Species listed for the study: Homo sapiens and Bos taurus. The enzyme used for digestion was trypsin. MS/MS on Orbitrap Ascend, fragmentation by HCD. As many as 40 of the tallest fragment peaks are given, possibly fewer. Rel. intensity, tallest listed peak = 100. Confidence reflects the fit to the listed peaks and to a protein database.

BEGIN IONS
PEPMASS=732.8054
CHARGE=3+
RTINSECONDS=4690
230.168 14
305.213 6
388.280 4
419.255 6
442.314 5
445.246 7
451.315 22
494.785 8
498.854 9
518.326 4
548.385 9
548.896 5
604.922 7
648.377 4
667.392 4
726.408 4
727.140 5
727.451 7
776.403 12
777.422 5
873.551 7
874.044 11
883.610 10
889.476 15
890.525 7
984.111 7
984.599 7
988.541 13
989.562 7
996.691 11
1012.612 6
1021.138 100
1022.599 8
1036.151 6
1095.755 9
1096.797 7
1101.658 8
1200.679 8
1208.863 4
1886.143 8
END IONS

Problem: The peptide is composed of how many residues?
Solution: 11 amino acid residues.

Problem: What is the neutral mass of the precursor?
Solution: The neutral mass is 2195.394 Da, from (m/z − 1.00728) × 3.

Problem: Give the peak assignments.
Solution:
y_1 +K[+304.2071]: 451.315
y_2 +K[+304.2071]: 883.610
y_2^2: 442.314
y_3 +L: 996.691
y_3^2: 498.854
y_4 +V: 1095.755
y_4^2: 548.385
y_5 +I: 1208.863
y_5^2: 604.922
b_1 +[+304.2071]-N: 419.255
b_2 +V: 518.326
b_4 +EE: 776.403
b_5 +L: 889.476
b_6 +V: 988.541
b_7 +I: 1101.658
b_10^2 +VLK[+304.2071]: 873.551
parent-17^3: 727.140
intact tag: 305.213

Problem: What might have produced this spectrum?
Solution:
1) [+304.2071]-NVEELVIVLK[+304.2071]K[+304.2071] [99%]

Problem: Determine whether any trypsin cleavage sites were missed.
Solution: 1 left uncut: after K10.

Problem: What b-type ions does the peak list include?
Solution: b1, b2, b4, b5, b6, b7 and b10.